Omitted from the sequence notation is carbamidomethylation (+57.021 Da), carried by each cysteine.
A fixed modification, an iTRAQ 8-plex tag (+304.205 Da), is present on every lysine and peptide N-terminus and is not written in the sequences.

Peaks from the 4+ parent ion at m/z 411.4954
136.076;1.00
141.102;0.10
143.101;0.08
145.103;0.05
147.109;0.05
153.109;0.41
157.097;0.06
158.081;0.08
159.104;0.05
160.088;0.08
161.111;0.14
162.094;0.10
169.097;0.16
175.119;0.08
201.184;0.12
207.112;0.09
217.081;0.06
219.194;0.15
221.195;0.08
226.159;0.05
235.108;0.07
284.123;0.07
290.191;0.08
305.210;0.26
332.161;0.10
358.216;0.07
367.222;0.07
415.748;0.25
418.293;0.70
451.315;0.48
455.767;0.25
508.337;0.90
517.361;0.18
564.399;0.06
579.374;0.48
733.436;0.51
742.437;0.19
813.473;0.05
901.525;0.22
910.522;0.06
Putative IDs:
1. IVTDPAYAGK - 99%
Mods: only the fixed ones
Elemental formula: C61[13C]14H123N17[15N]2O21
Protein's organism: Phaeodactylum tricornutum
Order not fixed by the main ion series: T3-D4
Peaks accounted for: 136.08: immonium Y, 508.34: y2, 418.29: b1, 733.44: b4, 451.32: y1, 579.37: y3, 305.21: whole tag, 455.77: y6++, 901.53: b6, 742.44: y4, 517.36: b2, 169.10: int(PA), 141.10: int(PA-CO), 332.16: int(PAY), 207.11: int(AY-CO), 290.19: y3++, 284.12: int(DPA), 235.11: int(AY), 217.08: int(TD), 910.52: y6, 226.16: y1++, 813.47: y5

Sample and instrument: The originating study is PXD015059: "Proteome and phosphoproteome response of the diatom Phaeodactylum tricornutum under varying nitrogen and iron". This sample is of Phaeodactylum tricornutum origin. Sample conditions: material: cells. The proteins underwent trypsin digestion. Spectrometer: LTQ Orbitrap Velos.